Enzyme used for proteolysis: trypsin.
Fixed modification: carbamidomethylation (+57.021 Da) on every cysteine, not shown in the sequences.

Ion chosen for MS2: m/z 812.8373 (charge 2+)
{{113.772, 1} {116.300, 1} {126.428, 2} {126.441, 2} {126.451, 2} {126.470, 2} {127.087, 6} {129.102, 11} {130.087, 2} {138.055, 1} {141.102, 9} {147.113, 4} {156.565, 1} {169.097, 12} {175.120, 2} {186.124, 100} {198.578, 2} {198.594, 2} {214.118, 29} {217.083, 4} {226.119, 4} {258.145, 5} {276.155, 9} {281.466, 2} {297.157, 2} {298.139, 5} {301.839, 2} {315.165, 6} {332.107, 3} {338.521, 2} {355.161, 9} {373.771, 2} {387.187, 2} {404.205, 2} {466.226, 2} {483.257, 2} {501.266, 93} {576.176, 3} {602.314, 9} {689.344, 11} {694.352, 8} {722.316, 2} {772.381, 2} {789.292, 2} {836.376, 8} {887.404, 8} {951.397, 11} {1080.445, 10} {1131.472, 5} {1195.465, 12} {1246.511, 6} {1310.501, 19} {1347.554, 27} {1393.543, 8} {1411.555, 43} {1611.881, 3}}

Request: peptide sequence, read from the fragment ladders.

Precursor m/z 812.8373 at 2+ works out to 1623.660 Da neutral mass.

The y series is read from the C-terminus and starts from water plus a proton (19.018):
y1 147.113: +128.095 = K
y2 276.155: +129.042 = E
y4 501.266: +225.111 = a gap consistent with P + Q
y5 602.314: +101.048 = T
y6 689.344: +87.030 = S
y7 836.376: +147.032 = M(+15.99)
y8 951.397: +115.021 = D
y9 1080.445: +129.048 = E
y10 1195.465: +115.020 = D
y11 1310.501: +115.036 = D
y12 1411.555: +101.054 = T
From the last y ion to the whole peptide (MH+): 213.11 = a gap consistent with G + R, or N + V

b ladder (N-terminus first), start = proton (1.007):
b2 214.118: +213.111 = a gap consistent with G + R, or N + V
b3 315.165: +101.047 = T
b 789.292: +474.127 = a stretch of undetermined residues

Sequence with mass gaps: <213.111>TDDEDM[Oxidation]ST<225.111>EK.

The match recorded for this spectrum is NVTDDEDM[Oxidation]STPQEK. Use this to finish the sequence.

213.111: NV, 213.111 by calculation
225.111: PQ, 225.111 by calculation
Whole peptide: calculated 1623.657 Da, measured 1623.660.

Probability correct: 99%
Peaks accounted for:
a2 186.124
y4 501.266
y12 1411.555
b2 214.118
y12-CH4SO 1347.554
y11 1310.501
y10 1195.465
y8 951.397
y1-H2O 129.102
y6 689.344
y9 1080.445
y2 276.155
y5 602.314
int(PQE) 355.161
y7 836.376
y8-CH4SO 887.404
y12-H2O 1393.543
y11-CH4SO 1246.511
b3 315.165
b3-NH3 298.139
y2-H2O 258.145
y10-CH4SO 1131.472
int(PQ) 226.119
y1 147.113
int(TD) 217.083
int(TDD) 332.107
y7-CH4SO 772.381
b7 789.292
b3-H2O 297.157
y4-H2O 483.257
y1-NH3 130.087
y3-NH3 387.187